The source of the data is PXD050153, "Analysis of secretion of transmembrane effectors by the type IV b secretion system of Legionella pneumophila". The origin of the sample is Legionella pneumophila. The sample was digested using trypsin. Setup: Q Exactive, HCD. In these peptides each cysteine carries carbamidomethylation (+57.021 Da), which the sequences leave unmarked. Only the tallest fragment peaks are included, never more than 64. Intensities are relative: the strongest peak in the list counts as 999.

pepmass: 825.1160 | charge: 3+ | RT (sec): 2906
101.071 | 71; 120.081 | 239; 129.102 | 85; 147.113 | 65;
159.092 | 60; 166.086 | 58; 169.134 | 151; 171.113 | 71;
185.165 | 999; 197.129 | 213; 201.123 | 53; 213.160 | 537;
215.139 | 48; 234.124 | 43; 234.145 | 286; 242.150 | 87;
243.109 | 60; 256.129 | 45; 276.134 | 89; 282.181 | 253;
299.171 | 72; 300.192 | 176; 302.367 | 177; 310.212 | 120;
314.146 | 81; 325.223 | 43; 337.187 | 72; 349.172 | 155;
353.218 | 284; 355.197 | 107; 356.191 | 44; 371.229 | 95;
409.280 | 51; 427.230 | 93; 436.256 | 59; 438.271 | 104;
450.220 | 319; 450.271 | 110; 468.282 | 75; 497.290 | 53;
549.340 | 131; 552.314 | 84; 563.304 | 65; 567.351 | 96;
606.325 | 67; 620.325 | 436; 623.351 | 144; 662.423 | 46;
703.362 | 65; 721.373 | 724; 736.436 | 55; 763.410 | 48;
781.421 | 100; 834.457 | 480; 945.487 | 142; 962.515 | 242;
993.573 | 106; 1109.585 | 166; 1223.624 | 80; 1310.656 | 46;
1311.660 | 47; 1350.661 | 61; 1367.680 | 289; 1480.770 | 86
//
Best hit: VISAPVIQNALGSNFQITGLTDSK
P(correct): 99%
PTMs: none | Monoisotopic mass: 2472.3224 Da | Mass error: +1.5 ppm | Share of listed intensity explained: 91% | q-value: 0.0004 | Protein's organism: Legionella pneumophila | Residues the ladder does not order: V1-I2, I7-A10
Explained peaks: [(185.17, "a2"), (721.37, "y7"), (213.16, "b2"), (834.46, "y8"), (620.33, "y6"), (450.22, "y4"), (1367.68, "y13"), (234.15, "y2"), (353.22, "b4-H2O"), (282.18, "b3-H2O"), (962.52, "y9"), (120.08, "imm. F"), (197.13, "internal PV"), (300.19, "b3"), (1109.59, "y10"), (349.17, "y3"), (169.13, "internal PV-CO"), (623.35, "internal PVIQNA"), (945.49, "y9-NH3"), (549.34, "b6-H2O"), (310.21, "internal PVI"), (450.27, "b5-H2O"), (355.20, "internal SAPV"), (993.57, "b10"), (438.27, "internal PVIQ"), (567.35, "b6"), (371.23, "b4"), (427.23, "internal IQNA"), (276.13, "internal FQ"), (242.15, "internal IQ"), (1480.77, "y14"), (129.10, "y1-H2O"), (552.31, "internal PVIQN"), (314.15, "internal QNA"), (1223.62, "y11"), (468.28, "b5"), (299.17, "internal NAL"), (101.07, "imm. Q"), (171.11, "internal LG"), (703.36, "y7-H2O"), (147.11, "y1"), (563.30, "y5"), (1350.66, "y13-NH3"), (243.11, "internal QN"), (166.09, "y3-H2O++"), (201.12, "internal IS"), (215.14, "internal IT"), (1311.66, "y12 isotope"), (662.42, "b7-H2O"), (1310.66, "y12"), (256.13, "internal SAP"), (356.19, "internal IQN")]